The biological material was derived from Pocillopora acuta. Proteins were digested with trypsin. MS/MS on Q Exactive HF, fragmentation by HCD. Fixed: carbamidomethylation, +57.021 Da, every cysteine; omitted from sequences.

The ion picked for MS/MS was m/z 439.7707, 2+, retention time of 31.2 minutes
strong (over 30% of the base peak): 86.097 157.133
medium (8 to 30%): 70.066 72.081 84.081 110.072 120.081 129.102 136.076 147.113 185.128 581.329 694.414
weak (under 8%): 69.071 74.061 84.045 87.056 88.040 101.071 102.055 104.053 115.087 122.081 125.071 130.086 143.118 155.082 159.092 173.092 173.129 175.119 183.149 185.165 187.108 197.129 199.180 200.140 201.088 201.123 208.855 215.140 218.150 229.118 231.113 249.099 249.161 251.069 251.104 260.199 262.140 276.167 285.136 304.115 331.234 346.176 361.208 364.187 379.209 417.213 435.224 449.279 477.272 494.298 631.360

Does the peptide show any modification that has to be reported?
No, nothing to report.

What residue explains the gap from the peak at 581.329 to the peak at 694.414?
Measured gap 113.085 versus residue mass 113.084: a match to leucine or isoleucine (L/I).

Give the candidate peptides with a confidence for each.
AILSYLAK
Est. probability: 0.99

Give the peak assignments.
y1 147.11
y2 218.15
y3 331.23
y4 494.30
y5 581.33
y6 694.41
b2 185.13
y1-H2O 129.10
y1-NH3 130.09
y2-H2O 200.14
y2-NH3 201.12
y4-NH3 477.27
a2 157.13
int. SY 251.10
int. LSY-H2O 346.18
int. LSY 364.19
int. SYLA 435.22
immonium K-NH3 84.08
immonium L/I 86.10
immonium Y 136.08

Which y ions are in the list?
y1, y2, y3, y4, y5 and y6.